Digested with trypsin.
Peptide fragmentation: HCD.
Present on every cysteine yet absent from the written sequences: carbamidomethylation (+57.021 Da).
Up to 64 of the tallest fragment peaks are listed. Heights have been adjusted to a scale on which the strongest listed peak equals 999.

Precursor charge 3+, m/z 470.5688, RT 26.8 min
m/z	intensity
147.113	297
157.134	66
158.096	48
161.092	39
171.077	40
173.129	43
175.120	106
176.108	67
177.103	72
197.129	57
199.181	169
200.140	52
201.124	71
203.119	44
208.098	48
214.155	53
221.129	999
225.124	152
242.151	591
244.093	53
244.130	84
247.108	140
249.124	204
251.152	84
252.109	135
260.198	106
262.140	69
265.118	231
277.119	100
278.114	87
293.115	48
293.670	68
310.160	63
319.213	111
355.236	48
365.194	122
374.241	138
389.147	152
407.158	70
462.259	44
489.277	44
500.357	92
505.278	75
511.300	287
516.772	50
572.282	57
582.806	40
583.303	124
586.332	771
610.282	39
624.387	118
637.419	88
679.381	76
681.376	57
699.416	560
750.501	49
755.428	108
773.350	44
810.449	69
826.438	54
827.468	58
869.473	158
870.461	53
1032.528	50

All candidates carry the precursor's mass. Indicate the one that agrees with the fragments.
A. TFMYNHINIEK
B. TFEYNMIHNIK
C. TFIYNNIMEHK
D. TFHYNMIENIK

B - TFEYNMIHNIK. The b and y ion matches total 2 for A, 10 for B, 2 for C and 4 for D.

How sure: firm
Fragment matches:
ion	m/z
y_1 +K	147.11
y_2 +I	260.20
y_3 +N	374.24
y_4 +H	511.30
y_5 +I	624.39
y_6 +M	755.43
y_7 +N	869.47
y_8 +Y	1032.53
y_8++	516.77
b_2 +TF	249.12
y_9-H2O++	572.28
a_2	221.13
internal IHN	365.19
internal EYN-H2O	389.15
internal EYN	407.16